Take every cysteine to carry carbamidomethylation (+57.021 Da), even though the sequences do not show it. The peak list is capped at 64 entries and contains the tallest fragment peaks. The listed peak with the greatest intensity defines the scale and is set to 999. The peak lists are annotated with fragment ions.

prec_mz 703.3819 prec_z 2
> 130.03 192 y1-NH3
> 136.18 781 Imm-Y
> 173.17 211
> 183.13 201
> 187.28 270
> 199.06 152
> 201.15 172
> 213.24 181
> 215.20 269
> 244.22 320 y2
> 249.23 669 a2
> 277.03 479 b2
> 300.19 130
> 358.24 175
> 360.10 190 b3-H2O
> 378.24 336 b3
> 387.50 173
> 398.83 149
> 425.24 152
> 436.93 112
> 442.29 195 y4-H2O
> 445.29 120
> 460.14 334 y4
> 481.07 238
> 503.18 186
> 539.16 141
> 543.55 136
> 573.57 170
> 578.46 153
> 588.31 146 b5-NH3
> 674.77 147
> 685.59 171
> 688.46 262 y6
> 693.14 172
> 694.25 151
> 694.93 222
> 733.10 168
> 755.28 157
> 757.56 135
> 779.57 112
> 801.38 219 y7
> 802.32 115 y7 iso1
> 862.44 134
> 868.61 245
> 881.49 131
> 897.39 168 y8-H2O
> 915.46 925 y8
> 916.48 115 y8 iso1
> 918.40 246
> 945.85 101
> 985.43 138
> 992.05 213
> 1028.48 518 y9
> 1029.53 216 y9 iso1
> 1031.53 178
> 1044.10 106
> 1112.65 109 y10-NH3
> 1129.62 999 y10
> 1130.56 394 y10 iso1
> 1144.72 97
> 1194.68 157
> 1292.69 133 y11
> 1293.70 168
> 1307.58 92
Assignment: IYTLNLLDSEPK (99%)
Modified residues: none
Monoisotopic mass: 1404.7500 Da
Explained intensity: 53%
Cleavages seen: 8 of 11
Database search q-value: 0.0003
Source protein: Paraoxonase (pon1, Q66JN5)

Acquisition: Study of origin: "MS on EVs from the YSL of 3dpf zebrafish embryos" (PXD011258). Organism(s): Danio rerio. Recorded for this sample: material: extracellular vesicles. Digestion enzyme: trypsin. These are HCD spectra acquired on LTQ Orbitrap. The fragment scans are low resolution (about ±0.5 m/z).